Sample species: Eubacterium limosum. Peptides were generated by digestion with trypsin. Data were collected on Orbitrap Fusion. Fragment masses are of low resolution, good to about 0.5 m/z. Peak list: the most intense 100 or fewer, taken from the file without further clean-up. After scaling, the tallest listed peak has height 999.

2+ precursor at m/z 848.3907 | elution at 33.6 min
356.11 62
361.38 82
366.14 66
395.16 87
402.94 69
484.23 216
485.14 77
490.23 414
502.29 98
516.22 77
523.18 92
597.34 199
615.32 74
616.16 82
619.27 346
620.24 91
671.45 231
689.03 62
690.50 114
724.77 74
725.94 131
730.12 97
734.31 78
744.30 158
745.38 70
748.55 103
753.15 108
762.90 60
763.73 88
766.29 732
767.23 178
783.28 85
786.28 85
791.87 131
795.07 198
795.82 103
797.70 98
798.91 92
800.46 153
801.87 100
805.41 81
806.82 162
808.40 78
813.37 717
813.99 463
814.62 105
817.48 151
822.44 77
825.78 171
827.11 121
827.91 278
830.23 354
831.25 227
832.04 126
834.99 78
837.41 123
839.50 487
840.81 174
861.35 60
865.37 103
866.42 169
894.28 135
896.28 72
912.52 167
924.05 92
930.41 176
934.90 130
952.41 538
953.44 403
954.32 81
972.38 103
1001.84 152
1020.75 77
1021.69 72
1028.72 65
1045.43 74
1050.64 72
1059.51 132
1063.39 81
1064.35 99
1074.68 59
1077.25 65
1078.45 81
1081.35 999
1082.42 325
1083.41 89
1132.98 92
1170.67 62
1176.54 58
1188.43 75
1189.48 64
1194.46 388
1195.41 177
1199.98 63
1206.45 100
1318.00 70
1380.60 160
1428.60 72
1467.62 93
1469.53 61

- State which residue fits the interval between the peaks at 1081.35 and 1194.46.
  Between the peaks lies a gap of 113.11, matching leucine or isoleucine (L/I), for which the residue mass is 113.08.

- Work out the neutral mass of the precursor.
  Result 1694.767 Da; calc: (m/z − 1.00728) × 2.

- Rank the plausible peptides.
  EVSDAIESVFEEEGR
Confidence: 99%

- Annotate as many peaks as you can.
  1081.35 y9
766.29 y6
813.37 b8-H2O
952.41 y8
839.50 precursor-H2O²⁺
490.23 y4
953.44 y8 M+1
1194.46 y10
619.27 y5
1082.42 y9 M+1
484.23 b5-H2O
597.34 b6-H2O
767.23 y6 M+1
1195.41 y10 M+1
930.41 b9
1380.60 y12
744.30 b7
1059.51 b10-H2O
865.37 y7
1206.45 b11
502.29 b5
1467.62 y13
620.24 y5 M+1
734.31 y13²⁺
1188.43 b11-H2O
615.32 b6
745.38 b7 M+1
1189.48 b11-H2O M+1
1176.54 y10-H2O

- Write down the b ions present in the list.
  b5, b6, b7, b9 and b11.